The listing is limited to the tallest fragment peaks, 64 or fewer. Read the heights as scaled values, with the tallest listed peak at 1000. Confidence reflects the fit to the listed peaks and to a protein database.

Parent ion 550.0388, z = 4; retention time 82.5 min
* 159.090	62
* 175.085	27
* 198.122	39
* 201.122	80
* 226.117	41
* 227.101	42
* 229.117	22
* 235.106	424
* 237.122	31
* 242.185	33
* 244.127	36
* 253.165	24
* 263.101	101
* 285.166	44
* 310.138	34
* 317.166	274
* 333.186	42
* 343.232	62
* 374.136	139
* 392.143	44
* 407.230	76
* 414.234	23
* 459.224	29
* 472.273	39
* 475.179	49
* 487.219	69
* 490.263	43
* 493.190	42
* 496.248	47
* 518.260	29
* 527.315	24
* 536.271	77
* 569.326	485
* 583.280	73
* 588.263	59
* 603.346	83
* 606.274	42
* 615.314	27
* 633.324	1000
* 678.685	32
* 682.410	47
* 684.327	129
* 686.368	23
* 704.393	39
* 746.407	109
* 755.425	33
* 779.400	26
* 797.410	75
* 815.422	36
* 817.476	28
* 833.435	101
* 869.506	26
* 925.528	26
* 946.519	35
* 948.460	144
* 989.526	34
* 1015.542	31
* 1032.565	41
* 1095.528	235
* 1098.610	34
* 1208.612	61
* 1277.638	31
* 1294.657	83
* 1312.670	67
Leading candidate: DFETLKVDFLSK[Formyl]LPEM[Oxidation]LK - 90%
Modified residues: formylation on K12 and oxidation on M16
Theoretical neutral mass: 2196.1388 Da
Error: -5.8 ppm
Intensity explained: 77%
Cleavages seen: 12 of 17
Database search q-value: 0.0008
Protein match: Glutathione S-transferase class-mu 26 kDa isozyme (P08515)
Location: 114-131
Protein's organism: Schistosoma japonicum
Observed mass: 2196.126 Da
Residues whose order the peaks leave open: D1-F2, K6-V7, S11-K12, M16-K18
Peak identities:
mz,ion
407.230,y(3)
536.271,y(4)
633.324,y(5)
317.166,y(5)++
746.407,y(6)
989.526,y(8)
263.101,b(2)
392.143,b(3)
493.190,b(4)
606.274,b(5)
833.435,b(7)
948.460,b(8)
1095.528,b(9)
1208.612,b(10)
242.185,y(2)-H2O
343.232,y(3)-CH4SO
472.273,y(4)-CH4SO
518.260,y(4)-H2O
569.326,y(5)-CH4SO
615.314,y(5)-H2O
285.166,y(5)-CH4SO++
682.410,y(6)-CH4SO
925.528,y(8)-CH4SO
374.136,b(3)-H2O
475.179,b(4)-H2O
588.263,b(5)-H2O
815.422,b(7)-H2O
1277.638,b(11)-H2O
235.106,a(2)
201.122,LS internal
226.117,SK[Formyl]-H2O internal
227.101,PE internal
244.127,SK[Formyl] internal
487.219,LPEM[Oxidation] internal
490.263,KVDF internal

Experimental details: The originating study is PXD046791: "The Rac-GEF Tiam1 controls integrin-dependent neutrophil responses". Origin (species): Mus musculus. Conditions of this sample: material: neutrophils; treatment: fMLP; bait GST-Rac1-G15A; extract: GST-Rac1-G15A pull-down, high-pH reversed-phase fractions. Protein digestion was performed with trypsin. The peptide ions were fragmented by HCD; the mass spectrometer was Orbitrap Fusion Lumos.